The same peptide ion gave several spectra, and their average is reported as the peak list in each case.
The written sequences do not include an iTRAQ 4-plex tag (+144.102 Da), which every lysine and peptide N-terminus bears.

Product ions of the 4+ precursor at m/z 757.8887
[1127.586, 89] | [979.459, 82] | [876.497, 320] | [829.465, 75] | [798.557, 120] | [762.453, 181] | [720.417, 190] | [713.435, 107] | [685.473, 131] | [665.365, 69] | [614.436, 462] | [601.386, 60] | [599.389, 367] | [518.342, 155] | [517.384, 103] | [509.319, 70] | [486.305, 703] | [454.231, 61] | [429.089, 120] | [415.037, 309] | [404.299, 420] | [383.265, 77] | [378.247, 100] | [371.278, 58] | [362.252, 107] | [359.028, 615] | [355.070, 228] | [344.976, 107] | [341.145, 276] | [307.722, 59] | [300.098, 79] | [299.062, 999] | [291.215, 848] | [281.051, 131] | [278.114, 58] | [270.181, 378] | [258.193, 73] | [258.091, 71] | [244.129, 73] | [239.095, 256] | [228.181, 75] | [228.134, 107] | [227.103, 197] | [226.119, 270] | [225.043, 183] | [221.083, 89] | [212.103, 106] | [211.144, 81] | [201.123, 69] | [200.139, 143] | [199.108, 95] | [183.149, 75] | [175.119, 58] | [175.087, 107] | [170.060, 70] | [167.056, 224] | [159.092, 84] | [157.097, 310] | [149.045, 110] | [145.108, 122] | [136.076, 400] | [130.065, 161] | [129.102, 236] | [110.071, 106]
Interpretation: LIDIYNPENIVYGGW[Oxidation]DINNM[Oxidation]NLK
Confidence: good
Close rivals: none
Modifications: oxidation on W15 and oxidation on M20
Chemical formula: C131[13C]6H210N32[15N]2O41S
Bonds covered: 9 of 22
Protein match: Inositol-3-phosphate synthase 1 (INO1, Q8I3Y8)
Residues: 148-170
Organism: Plasmodium falciparum
Fragment assignments: 136.076 imm. Y, 145.108 intact tag, 159.092 imm. W, 258.193 b1, 278.114 YGG internal, 291.215 y1, 341.145 NPE internal, 371.278 b2, 404.299 y2, 454.231 PENI internal, 486.305 b3, 518.342 y3, 599.389 b4, 601.386 y4-CH4SO, 762.453 b5, 829.465 y6-CH4SO, 876.497 b6

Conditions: Taxonomy: Plasmodium falciparum. Precursor fragmentation: HCD.